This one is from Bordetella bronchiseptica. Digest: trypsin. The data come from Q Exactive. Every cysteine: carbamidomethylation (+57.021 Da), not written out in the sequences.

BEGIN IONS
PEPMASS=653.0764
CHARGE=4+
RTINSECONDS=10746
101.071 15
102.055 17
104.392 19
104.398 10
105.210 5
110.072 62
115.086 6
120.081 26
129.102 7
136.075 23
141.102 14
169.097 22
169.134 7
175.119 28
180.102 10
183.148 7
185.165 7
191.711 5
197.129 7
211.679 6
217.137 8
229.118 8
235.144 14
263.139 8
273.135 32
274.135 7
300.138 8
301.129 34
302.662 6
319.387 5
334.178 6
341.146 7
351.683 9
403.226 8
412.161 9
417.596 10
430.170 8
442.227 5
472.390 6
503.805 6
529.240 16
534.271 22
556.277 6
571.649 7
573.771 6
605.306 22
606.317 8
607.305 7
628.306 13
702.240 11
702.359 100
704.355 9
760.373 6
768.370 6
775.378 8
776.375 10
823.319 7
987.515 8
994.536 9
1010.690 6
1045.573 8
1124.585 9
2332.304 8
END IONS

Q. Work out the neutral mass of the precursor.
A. Using (m/z − 1.00728) × 4, the mass is 2608.276 Da.

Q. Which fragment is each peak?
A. y6 702.359 | Imm-H 110.072 | b2 301.129 | a2 273.135 | y1 175.119 | Imm-F 120.081 | Imm-Y 136.075 | y5 605.306 | y4 534.271 | int. PA 169.097 | Imm-E 102.055 | b4 529.240 | Imm-Q 101.071 | int. PA-CO 141.102 | b5 628.306 | b13++ 776.375 | y6++ 351.683 | b9 1124.585 | b3-H2O 412.161 | int. PAM 300.138 | y3 403.226 | b8 987.515 | b3 430.170 | b6 775.378 | int. EV 229.118 | int. PDQ 341.146 | int. VP-CO 169.134 | int. VP 197.129

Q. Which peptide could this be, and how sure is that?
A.
- HYEVVFIVHPDQSEQVPAMVER	0.99